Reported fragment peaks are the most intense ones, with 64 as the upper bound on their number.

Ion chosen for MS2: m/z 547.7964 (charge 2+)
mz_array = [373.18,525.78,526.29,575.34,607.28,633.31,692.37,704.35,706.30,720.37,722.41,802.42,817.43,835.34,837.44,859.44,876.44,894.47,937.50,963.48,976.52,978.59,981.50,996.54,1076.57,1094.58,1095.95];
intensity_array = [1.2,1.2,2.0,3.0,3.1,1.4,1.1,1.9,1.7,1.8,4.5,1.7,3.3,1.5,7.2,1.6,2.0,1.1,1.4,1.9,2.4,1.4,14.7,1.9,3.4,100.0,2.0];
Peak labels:
373.18,b3
575.34,y5
607.28,b5
692.37,a6
720.37,b6
722.41,y6
837.44,y7
859.44,b7-17
876.44,b7
963.48,b8
976.52,y8-17
1094.58,parent
Candidate: TRDFSIRSL
Probability: 99%
PTMs: none
Chemical formula: C47H79N15O15
Error: -8.9 ppm
Intensity explained: 76%
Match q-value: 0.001
Measured neutral mass: 1093.578 Da
Order taken from the database: T1-R2

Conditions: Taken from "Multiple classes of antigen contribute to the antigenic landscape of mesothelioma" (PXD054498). Taxonomy: Homo sapiens. Conditions of this sample: material: pleural effusion cells; clinical group: epithelioid malignant pleural mesothelioma; extract: HLA class I peptides (W6/32 immunoprecipitation). Protease digestion: not performed. MS used: Bruker Daltonics timsTOF series.